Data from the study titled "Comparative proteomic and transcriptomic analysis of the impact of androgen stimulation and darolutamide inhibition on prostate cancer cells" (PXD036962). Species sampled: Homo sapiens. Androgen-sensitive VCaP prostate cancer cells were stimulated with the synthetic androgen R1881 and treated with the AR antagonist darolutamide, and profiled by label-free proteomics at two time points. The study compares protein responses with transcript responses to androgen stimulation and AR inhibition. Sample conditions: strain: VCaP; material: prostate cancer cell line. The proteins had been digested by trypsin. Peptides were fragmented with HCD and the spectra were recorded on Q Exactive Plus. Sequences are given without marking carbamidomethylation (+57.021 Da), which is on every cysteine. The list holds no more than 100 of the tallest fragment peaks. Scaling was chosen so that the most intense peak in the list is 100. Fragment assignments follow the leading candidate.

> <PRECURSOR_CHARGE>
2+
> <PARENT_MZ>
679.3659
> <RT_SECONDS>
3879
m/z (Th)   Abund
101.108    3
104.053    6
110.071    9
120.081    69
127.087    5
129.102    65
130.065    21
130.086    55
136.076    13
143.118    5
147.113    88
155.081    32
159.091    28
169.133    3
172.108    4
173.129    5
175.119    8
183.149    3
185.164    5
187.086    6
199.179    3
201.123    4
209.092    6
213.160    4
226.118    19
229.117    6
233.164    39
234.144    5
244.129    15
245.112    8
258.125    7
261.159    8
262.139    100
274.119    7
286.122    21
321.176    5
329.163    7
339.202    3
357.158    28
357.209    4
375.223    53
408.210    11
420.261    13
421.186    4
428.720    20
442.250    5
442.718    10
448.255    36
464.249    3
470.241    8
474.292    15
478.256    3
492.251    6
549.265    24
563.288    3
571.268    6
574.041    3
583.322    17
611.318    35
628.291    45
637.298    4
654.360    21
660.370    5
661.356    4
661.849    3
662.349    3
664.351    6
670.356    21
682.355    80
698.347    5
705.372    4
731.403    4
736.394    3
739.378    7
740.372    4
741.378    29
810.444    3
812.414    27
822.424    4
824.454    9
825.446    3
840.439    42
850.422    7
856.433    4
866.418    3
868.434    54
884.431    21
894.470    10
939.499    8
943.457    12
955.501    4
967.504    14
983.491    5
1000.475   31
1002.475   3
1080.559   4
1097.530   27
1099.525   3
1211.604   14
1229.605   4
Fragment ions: 147.11 (y1 +K), 375.22 (y3 +EV), 474.29 (y4 +V), 1229.61 (y10), 321.18 (b5++), 884.43 (b7 +QD), 442.72 (b7++), 983.49 (b8 +V), 492.25 (b8++), 1211.60 (b10 +EV), 129.10 (y1-H2O), 130.09 (y1-NH3), 357.21 (y3-H2O), 866.42 (b7-H2O), 101.11 (a1), 856.43 (a7), 955.50 (a8), 670.36 (parent-H2O++), 104.05 (imm M), 110.07 (imm H)
Rank 1: KVM(+31.99)HLQDVEVK (prob. 85%)
Modified residues: dioxidation on M3
Monoisotopic mass: 1356.7071 Da
Error: +7.4 ppm
Intensity explained: 25%
Bonds covered: 5 of 10
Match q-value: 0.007
Protein: E3 ubiquitin-protein ligase TRIM4 (TRIM4, Q9C037)
Measured neutral mass: 1356.717 Da